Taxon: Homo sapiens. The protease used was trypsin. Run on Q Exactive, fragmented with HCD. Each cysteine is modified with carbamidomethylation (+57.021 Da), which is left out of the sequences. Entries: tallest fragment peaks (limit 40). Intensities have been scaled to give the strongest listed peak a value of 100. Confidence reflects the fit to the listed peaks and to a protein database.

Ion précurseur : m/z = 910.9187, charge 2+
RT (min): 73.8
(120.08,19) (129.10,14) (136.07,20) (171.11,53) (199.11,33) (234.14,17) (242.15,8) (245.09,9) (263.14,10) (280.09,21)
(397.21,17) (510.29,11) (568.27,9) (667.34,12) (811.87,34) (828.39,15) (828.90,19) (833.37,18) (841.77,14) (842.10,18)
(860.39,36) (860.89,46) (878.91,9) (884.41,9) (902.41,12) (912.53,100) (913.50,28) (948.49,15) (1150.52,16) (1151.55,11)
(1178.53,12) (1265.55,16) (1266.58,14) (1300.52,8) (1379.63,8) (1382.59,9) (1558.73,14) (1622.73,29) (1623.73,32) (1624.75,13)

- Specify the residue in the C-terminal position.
  Residue: lysine (K).

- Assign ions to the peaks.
  234.14 is y2 +SK | 397.21 is y3 +Y | 510.29 is y4 +L | 948.49 is y8 | 1150.52 is y10 +SD | 1265.55 is y11 +D | 1622.73 is y14 +PM[Oxidation]L | 811.87 is y14(2+) | 860.39 is y15(2+) +P | 199.11 is b2 +TP | 129.10 is y1-H2O | 1558.73 is y14-CH4SO | 828.39 is y15-CH4SO(2+) | 171.11 is a2 | 902.41 is parent-NH3(2+) | 245.09 is PM[Oxidation] internal | 120.08 is imm. F | 136.07 is imm. Y | 828.90 is y15-CH4SO(2+) 13C | 860.89 is y15(2+) 13C | 1623.73 is y14 13C

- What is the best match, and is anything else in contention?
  {"TPPM[Oxidation]LDSDGSFFLYSK": "90%", "TPP[Oxidation]MLDSDGSFFLYSK": "10%"}
These differ only in where the modification sits.

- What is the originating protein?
  Immunoglobulin heavy constant gamma 2 (IGHG2, P01859), residues 273 to 288; it is shared, with other genes numbering 1.